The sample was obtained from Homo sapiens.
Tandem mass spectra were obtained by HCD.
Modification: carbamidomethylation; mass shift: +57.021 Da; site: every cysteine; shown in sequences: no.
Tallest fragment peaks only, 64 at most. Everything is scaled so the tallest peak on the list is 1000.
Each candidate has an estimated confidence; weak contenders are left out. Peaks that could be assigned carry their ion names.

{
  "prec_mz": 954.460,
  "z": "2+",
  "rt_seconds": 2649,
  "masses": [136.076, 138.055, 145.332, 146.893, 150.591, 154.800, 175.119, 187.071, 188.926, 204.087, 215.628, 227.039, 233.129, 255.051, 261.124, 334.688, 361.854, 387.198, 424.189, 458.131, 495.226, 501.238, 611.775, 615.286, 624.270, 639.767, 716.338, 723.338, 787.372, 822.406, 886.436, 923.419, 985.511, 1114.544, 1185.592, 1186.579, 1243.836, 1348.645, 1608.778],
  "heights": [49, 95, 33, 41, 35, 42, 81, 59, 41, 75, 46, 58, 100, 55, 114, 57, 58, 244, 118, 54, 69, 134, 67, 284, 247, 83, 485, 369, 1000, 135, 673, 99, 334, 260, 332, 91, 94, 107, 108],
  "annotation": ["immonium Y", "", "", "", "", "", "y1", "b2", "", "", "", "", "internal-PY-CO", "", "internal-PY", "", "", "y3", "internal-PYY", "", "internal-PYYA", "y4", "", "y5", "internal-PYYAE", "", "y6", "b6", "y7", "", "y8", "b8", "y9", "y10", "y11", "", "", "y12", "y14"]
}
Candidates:
- GEIPYYAEVVATNNPDR [very strong]